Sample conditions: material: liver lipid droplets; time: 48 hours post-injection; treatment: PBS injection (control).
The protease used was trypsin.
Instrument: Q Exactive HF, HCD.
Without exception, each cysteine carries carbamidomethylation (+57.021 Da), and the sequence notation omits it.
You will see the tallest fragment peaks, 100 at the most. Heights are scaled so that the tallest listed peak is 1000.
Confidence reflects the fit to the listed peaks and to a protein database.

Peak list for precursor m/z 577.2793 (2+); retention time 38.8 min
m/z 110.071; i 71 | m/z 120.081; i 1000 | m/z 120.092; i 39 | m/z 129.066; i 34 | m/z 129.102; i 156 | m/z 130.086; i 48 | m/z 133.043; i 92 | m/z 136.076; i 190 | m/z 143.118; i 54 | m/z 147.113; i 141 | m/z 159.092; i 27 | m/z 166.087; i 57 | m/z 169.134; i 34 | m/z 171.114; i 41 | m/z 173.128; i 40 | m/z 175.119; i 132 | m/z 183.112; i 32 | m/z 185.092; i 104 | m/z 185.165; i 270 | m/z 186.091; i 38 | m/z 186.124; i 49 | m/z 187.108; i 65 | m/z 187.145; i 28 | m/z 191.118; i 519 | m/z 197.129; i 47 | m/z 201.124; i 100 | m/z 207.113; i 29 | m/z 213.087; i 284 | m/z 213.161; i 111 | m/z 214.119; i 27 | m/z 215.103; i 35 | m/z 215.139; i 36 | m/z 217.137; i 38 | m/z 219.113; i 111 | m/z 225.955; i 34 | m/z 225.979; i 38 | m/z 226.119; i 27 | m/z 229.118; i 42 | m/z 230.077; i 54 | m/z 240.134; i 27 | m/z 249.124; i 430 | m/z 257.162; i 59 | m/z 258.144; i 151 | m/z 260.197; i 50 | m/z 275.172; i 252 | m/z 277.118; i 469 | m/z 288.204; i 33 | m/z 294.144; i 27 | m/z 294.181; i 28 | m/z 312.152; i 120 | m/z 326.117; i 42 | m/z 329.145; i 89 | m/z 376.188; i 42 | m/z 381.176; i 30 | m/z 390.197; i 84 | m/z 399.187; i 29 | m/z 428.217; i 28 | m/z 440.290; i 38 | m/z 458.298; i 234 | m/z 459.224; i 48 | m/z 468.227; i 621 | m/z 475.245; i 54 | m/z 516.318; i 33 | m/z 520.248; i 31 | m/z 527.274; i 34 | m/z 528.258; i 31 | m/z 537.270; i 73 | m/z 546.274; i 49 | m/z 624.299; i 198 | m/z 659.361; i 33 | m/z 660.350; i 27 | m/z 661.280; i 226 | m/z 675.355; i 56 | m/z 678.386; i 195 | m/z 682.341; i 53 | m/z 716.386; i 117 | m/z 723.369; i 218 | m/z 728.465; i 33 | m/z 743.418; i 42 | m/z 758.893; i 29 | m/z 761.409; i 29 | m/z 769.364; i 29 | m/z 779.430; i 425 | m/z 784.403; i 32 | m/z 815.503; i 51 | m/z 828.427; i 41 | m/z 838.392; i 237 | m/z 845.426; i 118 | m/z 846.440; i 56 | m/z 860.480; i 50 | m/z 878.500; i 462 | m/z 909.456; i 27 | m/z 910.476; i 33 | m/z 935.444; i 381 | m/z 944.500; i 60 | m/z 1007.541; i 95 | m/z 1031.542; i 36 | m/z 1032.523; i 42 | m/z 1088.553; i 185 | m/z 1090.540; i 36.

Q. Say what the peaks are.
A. 120.08 is imm F, 129.10 is y1-H2O, 130.09 is y1-NH3, 147.11 is y1, 191.12 is a2, 219.11 is b2, 257.16 is y2-H2O, 258.14 is y2-NH3, 275.17 is y2, 390.20 is y3, 399.19 is internal PDVS, 459.22 is y8-H2O^2+, 468.23 is y8^2+, 537.27 is y4, 624.30 is y5, 661.28 is internal PDVSFD, 723.37 is y6, 838.39 is y7, 935.44 is y8

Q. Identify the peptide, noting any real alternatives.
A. AFPDVSFDQK
P(correct): 0.99

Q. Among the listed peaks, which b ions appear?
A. b2.

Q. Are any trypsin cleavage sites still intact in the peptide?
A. The peptide contains none.

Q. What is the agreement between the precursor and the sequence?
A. The mass error is -0.9 ppm, as the calculated m/z is 577.2798.